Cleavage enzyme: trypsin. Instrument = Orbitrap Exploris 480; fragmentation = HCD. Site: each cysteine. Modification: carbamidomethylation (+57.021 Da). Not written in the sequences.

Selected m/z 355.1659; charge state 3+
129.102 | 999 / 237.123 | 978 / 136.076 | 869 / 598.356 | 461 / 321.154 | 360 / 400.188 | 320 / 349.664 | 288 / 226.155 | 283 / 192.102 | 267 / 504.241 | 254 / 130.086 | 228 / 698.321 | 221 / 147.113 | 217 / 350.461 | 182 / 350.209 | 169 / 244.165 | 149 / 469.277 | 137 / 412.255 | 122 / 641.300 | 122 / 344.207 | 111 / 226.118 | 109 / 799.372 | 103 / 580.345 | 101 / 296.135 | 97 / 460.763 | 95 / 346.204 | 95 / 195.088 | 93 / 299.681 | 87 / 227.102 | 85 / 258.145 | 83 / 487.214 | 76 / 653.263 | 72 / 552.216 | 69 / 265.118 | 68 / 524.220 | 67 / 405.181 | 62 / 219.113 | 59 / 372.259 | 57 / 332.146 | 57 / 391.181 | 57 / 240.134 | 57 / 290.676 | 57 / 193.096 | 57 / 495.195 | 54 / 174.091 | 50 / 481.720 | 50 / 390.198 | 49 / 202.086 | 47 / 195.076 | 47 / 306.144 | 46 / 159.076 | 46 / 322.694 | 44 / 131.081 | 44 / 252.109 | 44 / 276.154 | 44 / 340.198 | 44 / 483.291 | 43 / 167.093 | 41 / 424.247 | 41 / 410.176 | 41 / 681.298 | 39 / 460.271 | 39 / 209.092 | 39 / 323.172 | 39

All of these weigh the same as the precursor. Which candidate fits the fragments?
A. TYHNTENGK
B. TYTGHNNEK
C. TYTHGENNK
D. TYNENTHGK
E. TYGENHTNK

TYTGHNNEK, listed as B. Series b and y, matched ions: 5 for A, 12 for B, 9 for C, 5 for D and 6 for E.

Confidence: confident, 99%
Interpreted peaks:
147.113 y1
276.154 y2
390.198 y3
504.241 y4
641.300 y5
321.154 y5++
698.321 y6
349.664 y6++
799.372 y7
400.188 y7++
481.720 y8++
265.118 b2
129.102 y1-H2O
130.086 y1-NH3
258.145 y2-H2O
487.214 y4-NH3
681.298 y6-NH3
391.181 y7-H2O++
405.181 b4-H2O
237.123 a2
131.081 internal TG-CO
159.076 internal TG
167.093 internal GH-CO
195.088 internal GH
252.109 internal HN
296.135 internal TGH
410.176 internal TGHN
495.195 internal HNNE
136.076 imm(Y)